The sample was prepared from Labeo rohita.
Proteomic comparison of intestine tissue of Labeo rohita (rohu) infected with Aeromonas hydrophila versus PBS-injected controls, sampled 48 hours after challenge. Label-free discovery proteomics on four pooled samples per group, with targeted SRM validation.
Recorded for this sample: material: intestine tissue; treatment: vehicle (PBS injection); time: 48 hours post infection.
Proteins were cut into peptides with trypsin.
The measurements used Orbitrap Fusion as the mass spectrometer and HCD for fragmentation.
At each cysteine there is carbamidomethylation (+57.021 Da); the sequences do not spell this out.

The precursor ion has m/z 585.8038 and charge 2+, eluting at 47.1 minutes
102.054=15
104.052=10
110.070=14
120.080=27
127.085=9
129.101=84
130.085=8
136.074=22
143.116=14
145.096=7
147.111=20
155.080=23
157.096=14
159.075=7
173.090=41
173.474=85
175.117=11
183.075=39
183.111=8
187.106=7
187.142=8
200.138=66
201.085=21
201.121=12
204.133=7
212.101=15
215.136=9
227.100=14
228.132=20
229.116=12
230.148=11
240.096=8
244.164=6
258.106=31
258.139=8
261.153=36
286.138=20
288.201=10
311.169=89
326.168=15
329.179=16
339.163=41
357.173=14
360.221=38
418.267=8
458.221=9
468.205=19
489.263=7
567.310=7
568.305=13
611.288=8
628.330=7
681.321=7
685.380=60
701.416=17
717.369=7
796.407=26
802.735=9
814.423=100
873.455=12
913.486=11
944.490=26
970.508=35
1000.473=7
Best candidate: EAGVEVPEVGGK
Confidence: secure
PTMs: none
Calculated monoisotopic mass: 1169.5928 Da
Error: +0.2 ppm
Bonds covered: 9 of 11
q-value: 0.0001
Species: Labeo rohita
Neutral mass: 1169.593 Da
Order not fixed by the main ion series: E1-A2, V6-P7
Labelled peaks: a(1) 102.054, y(1)-18 129.101, y(1)-17 130.085, y(1) 147.111, GV internal 157.096, a(2) 173.090, b(2)-18 183.075, y(2)-17 187.106, b(2) 201.085, VE-28 internal 201.121, y(2) 204.133, PE internal 227.100, AGV internal 228.132, VE internal 229.116, b(3)-18 240.096, b(3) 258.106, y(3) 261.153, GVE internal 286.138, EVP internal 326.168, a(4) 329.179, b(4)-18 339.163, b(4) 357.173, y(4) 360.221, b(5)-18 468.205, y(5) 489.263, y(6)-18 568.305, y(7) 685.380, y(8)-18 796.407, y(8) 814.423, y(9) 913.486, y(10) 970.508